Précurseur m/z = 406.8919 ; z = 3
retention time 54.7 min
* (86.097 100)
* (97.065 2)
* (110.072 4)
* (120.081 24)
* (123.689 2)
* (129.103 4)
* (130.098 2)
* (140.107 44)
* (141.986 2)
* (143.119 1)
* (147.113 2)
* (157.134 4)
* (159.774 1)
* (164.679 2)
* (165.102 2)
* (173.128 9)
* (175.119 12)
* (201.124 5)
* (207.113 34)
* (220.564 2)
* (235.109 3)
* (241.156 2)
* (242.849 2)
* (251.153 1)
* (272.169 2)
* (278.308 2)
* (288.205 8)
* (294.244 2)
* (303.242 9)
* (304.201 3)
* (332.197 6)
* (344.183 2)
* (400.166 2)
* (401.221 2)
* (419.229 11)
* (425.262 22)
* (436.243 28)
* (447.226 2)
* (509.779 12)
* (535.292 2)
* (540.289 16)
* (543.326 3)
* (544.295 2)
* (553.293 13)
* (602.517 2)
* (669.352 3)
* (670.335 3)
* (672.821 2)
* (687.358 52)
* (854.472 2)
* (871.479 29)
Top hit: ISFK(prop)FDHLR (confidence 90%)
Modifications: propionylation on K4
Chemical formula: C58H87N15O14
Calculated monoisotopic mass: 1217.6557 Da
Precursor error: -1.5 ppm
Bond coverage: 8 of 8
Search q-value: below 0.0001
Protein: F-actin-capping protein subunit alpha-1 (CAPZA1, P52907)
Residues: 94-102
Precursor neutral mass: 1217.654 Da
Fragment annotation:
- y1, 175.119
- y2, 288.205
- y3, 425.262
- y4, 540.289
- y5, 687.358
- y5(2+), 344.183
- y6, 871.479
- y6(2+), 436.243
- y7(2+), 509.779
- y8(2+), 553.293
- b2, 201.124
- y5-H2O, 669.352
- y5-NH3, 670.335
- a2, 173.128
- parent-NH3(3+), 401.221
- internal SF-CO, 207.113
- internal SF, 235.109
- internal FK(prop)-CO, 304.201
- internal FK(prop), 332.197
- internal SFK(prop), 419.229
- internal K(prop)FD, 447.226
- imm L/I, 86.097
- imm H, 110.072
- imm F, 120.081

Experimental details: The sample originates from Homo sapiens. Sample conditions: strain: U2OS; material: cells (histone gel bands from total extract). enzyme=trypsin. MS/MS on Q Exactive HF, fragmentation by HCD.